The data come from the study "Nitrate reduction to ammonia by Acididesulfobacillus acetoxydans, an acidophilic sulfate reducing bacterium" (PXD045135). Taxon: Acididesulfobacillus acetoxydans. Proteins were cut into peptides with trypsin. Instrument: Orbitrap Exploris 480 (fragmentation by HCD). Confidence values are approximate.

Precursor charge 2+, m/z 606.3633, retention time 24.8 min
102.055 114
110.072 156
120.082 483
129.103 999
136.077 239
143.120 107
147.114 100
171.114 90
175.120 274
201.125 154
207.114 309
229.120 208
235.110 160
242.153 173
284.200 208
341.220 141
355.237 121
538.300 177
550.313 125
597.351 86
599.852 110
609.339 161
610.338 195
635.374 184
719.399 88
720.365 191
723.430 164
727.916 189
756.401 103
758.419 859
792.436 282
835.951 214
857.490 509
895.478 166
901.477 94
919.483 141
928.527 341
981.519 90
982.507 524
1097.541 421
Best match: LGLAVGNAEVIR
P(correct): 0.90
PTMs: none
Monoisotopic mass: 1210.7034 Da
Mass error: +7.2 ppm
Share of listed intensity explained: 31%
Bonds covered: 5 of 11
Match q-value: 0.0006
Observed mass: 1210.712 Da
Order not shown by the fragments: L1-G2, G6-I11
Ions assigned: 758.42 y7, 857.49 y8, 928.53 y9, 175.12 y1, 284.20 b3, 242.15 internal GLA, 341.22 internal GLAV, 355.24 b4, 102.06 imm E, 143.12 a2, 171.11 b2